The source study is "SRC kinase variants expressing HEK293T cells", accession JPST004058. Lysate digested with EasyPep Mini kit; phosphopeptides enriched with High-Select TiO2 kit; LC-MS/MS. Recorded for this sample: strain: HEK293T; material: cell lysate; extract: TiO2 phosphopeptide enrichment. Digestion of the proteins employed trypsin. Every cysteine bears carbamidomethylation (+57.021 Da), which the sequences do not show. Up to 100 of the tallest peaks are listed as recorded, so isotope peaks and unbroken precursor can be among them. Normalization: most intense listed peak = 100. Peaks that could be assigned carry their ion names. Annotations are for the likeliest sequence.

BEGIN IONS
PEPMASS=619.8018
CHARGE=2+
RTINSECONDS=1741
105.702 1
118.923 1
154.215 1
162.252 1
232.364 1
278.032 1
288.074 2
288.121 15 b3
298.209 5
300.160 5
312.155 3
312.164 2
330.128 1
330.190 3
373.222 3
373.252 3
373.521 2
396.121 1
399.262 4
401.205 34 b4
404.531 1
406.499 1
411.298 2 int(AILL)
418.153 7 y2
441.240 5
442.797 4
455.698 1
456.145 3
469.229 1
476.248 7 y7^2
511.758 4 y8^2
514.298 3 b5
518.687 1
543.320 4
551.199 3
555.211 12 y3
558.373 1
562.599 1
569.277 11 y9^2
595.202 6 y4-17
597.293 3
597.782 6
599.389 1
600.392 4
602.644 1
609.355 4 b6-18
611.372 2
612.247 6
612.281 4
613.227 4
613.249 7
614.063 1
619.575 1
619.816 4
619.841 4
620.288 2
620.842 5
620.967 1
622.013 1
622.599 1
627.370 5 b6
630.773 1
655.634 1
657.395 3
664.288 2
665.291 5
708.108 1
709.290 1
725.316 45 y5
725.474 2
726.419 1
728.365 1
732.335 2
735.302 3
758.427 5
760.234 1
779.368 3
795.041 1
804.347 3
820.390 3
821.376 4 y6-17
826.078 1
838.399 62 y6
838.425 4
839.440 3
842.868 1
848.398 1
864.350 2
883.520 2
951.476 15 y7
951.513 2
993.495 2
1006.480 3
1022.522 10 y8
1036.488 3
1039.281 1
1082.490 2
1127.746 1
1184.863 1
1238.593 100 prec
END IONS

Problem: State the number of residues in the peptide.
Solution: 10 residues in total.

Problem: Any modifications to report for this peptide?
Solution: Yes, modified as follows: phosphorylation on Y9.

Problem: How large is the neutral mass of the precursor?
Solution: From (m/z − 1.00728) × 2 we get 1237.589 Da.

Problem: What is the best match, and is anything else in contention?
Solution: TDAILLGHY[Phospho]R, 0.99